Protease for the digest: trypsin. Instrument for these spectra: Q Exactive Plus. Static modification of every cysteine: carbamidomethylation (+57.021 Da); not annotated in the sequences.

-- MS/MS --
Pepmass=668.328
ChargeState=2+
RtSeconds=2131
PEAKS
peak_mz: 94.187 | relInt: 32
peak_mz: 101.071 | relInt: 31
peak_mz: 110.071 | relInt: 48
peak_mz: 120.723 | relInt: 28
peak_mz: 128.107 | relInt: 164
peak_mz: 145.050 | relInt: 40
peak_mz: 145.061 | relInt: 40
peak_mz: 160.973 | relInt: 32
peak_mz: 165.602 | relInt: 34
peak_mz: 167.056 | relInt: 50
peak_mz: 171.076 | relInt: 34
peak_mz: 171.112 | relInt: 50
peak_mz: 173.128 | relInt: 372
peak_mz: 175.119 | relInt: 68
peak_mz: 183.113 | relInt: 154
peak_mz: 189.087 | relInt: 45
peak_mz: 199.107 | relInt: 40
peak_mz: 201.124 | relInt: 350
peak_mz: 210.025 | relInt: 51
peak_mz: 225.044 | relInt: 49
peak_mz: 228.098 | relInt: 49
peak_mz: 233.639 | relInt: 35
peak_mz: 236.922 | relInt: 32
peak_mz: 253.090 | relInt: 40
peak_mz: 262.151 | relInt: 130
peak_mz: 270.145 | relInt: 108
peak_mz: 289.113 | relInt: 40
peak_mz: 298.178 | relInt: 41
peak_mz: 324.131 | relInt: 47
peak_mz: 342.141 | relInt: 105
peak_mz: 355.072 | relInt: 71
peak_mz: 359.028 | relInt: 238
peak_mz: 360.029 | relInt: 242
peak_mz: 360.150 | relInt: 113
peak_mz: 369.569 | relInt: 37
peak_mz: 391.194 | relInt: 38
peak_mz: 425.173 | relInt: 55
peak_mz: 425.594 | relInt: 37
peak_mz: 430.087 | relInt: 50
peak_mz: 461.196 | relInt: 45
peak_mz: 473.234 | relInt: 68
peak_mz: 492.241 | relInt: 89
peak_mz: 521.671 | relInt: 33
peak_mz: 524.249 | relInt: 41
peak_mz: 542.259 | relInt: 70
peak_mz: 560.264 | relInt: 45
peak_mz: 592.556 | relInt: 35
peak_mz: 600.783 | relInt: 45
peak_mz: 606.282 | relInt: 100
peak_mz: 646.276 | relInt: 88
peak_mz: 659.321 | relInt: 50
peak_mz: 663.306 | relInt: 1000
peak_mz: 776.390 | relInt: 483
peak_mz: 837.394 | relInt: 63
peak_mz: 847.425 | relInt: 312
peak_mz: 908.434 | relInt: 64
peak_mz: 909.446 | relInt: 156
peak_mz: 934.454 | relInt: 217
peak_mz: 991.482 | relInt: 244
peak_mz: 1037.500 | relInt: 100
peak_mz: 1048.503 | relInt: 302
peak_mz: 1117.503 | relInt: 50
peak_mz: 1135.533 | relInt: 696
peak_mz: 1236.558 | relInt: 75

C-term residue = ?
It is arginine (R).

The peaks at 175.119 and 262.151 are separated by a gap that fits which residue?
The gap is 87.032, which matches serine (S), residue mass 87.032.

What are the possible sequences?
1. VTSGGSAIGNTESR 99%

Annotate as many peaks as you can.
145.06 → SG internal
171.08 → TS-H2O internal
171.11 → IG internal
173.13 → a2
175.12 → y1
183.11 → b2-H2O
189.09 → TS internal
201.12 → b2
262.15 → y2
270.15 → b3-H2O
289.11 → SGGS internal
391.19 → y3
492.24 → y4
542.26 → b7-H2O
560.26 → b7
606.28 → y5
646.28 → y6-NH3
659.32 → prec-H2O 2+
663.31 → y6
776.39 → y7
847.43 → y8
934.45 → y9
991.48 → y10
1048.50 → y11
1135.53 → y12

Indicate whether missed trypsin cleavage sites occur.
No missed sites.

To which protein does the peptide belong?
Probable inactive ATP-dependent zinc metalloprotease FTSHI 5, chloroplastic (FTSHI5, F4J3N2), residues 1138 to 1151; it is shared, with other genes numbering 4.

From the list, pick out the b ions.
b2 and b7.